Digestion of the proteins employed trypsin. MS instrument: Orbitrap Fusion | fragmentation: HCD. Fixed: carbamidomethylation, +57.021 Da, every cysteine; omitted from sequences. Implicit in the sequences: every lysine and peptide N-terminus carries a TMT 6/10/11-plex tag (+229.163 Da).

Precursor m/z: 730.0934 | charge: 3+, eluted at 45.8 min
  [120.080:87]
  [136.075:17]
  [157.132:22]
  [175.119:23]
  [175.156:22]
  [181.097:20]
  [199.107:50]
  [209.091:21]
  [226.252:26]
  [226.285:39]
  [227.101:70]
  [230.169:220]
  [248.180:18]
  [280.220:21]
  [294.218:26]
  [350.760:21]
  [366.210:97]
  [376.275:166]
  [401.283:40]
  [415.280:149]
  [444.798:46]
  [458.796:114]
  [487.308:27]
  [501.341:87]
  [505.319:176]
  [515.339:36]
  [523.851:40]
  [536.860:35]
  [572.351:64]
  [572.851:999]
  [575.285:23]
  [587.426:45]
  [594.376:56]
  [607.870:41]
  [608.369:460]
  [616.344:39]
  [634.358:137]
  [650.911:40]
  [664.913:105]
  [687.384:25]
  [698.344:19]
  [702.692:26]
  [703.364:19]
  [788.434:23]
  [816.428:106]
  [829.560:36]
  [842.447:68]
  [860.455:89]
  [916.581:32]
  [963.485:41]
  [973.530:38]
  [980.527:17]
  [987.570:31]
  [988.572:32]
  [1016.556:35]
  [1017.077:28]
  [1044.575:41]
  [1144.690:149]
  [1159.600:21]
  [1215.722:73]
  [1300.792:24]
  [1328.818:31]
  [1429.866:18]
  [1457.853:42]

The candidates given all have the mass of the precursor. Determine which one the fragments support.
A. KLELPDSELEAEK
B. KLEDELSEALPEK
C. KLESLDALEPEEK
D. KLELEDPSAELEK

Answer: C (KLESLDALEPEEK).

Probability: 0.99
Assigned peaks:
199.107  EP-28 internal
209.091  EP-18 internal
227.101  EP internal
230.169  cleaved tag
294.218  b1^2
350.760  b2^2
366.210  y4^2
376.275  y1
415.280  b3^2
458.796  b4^2
487.308  y2-18
505.319  y2
515.339  b5^2
572.851  b6^2
587.426  b1
608.369  b7^2
616.344  y3-18
634.358  y3
664.913  b8^2
829.560  b3
842.447  y5-18
860.455  y5
916.581  b4
973.530  y6
1044.575  y7
1144.690  b6
1159.600  y8
1215.722  b7
1328.818  b8
1429.866  a9
1457.853  b9